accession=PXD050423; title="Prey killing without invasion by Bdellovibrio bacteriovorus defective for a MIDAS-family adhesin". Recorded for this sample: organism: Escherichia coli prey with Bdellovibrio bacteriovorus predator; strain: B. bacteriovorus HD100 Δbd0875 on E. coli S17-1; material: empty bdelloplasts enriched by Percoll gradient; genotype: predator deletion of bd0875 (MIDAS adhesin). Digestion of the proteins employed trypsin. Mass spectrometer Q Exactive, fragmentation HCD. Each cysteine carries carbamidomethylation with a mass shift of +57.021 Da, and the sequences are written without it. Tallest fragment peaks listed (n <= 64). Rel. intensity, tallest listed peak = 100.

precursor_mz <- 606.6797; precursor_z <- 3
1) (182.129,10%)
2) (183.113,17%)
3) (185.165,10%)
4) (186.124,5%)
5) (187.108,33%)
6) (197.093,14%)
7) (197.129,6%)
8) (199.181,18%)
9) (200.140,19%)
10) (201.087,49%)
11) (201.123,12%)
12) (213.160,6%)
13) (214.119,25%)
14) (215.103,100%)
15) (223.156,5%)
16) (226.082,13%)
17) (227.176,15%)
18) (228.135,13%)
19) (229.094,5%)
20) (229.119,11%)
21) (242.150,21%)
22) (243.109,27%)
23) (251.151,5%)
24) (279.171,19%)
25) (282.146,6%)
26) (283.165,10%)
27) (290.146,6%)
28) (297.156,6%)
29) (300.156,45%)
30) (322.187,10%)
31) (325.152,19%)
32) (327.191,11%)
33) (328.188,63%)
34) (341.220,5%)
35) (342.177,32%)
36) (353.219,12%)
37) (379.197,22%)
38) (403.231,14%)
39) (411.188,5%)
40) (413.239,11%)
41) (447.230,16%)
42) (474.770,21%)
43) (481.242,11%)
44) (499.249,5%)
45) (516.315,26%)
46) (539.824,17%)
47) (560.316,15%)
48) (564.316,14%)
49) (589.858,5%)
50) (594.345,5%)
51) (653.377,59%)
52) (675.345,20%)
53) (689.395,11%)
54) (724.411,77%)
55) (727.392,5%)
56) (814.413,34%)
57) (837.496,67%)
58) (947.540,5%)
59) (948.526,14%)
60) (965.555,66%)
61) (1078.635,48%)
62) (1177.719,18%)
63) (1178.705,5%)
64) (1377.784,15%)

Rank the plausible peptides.
VNQVAEVLQLAHLLDR
Assignment confidence: 99%

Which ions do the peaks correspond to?
m/z 185.17: int VL-CO
m/z 186.12: a2
m/z 197.09: b2-NH3
m/z 199.18: int LL-CO
m/z 200.14: int QV-CO
m/z 201.09: int AE
m/z 201.12: int EV-CO
m/z 213.16: int VL
m/z 214.12: b2
m/z 223.16: int HL-CO
m/z 227.18: int LL
m/z 228.14: int QV
m/z 229.12: int EV
m/z 242.15: int LQ
m/z 243.11: int NQ
m/z 251.15: int HL
m/z 282.15: int VAE-H2O
m/z 290.15: y2
m/z 300.16: int VAE
m/z 322.19: int LAH
m/z 325.15: b3-NH3
m/z 327.19: y5++
m/z 341.22: int VLQ
m/z 342.18: b3
m/z 403.23: y3
m/z 413.24: int AEVL
m/z 474.77: y8-NH3++
m/z 516.32: y4
m/z 539.82: y9++
m/z 653.38: y5
m/z 689.40: y12++
m/z 724.41: y6
m/z 837.50: y7
m/z 947.54: y8-H2O
m/z 948.53: y8-NH3
m/z 965.56: y8
m/z 1078.64: y9
m/z 1177.72: y10
m/z 1377.78: y12

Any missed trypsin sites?
No missed sites.

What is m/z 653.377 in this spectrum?
Assignment for m/z 653.377: y5, i.e. the last 5 residues (HLLDR), charge 1+.

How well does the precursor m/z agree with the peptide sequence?
A theoretical m/z of 606.6793 puts the error at +0.7 ppm.

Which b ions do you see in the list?
b2 and b3.